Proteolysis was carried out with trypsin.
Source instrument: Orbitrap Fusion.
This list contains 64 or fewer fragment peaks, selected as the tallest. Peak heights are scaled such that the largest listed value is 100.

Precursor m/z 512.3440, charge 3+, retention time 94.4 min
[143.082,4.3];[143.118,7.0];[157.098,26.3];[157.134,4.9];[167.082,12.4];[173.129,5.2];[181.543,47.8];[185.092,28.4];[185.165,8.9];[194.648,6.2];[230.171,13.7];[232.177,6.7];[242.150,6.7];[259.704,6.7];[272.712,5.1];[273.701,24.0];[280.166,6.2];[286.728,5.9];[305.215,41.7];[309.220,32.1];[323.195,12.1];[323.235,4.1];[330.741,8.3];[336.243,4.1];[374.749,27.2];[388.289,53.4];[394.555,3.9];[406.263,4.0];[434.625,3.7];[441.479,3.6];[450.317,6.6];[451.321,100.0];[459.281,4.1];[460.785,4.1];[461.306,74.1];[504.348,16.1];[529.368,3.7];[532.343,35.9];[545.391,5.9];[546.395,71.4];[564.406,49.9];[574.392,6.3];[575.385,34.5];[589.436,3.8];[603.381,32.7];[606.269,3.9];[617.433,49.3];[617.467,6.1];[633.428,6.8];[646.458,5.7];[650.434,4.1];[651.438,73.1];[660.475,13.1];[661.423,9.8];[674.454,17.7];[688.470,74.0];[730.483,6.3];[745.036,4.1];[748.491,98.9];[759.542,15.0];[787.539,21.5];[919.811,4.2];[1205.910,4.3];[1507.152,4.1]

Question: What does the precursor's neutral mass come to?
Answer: The calculation (m/z − 1.00728) × 3 returns 1534.010 Da.

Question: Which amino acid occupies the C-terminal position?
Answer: Lysine [K].

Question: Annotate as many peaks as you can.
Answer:
m/z 451.321: y1
m/z 564.406: y2
m/z 651.438: y3
m/z 748.491: y4
m/z 374.749: y4²⁺
m/z 546.395: b2
m/z 273.701: b2²⁺
m/z 617.433: b3
m/z 309.220: b3²⁺
m/z 688.470: b4
m/z 787.539: b5
m/z 633.428: y3-H2O
m/z 730.483: y4-H2O
m/z 529.368: b2-NH3
m/z 589.436: a3
m/z 660.475: a4
m/z 759.542: a5
m/z 143.082: int. AA
m/z 157.098: int. PS-CO
m/z 167.082: int. PS-H2O
m/z 185.092: int. PS
m/z 242.150: int. AAV
m/z 504.348: int. K(+304.21)A
m/z 575.385: int. K(+304.21)AA
m/z 674.454: int. K(+304.21)AAV
m/z 305.215: tag ion

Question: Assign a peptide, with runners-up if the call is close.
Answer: IK(+304.21)AAVPSIK(+304.21)
Conf.: 99%
Other candidates: none found

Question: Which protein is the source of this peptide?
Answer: Phosphoglycerate kinase 1 (Pgk1, P09411), residues 40 to 48.

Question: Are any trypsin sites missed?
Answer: Total missed: 1 (after K2).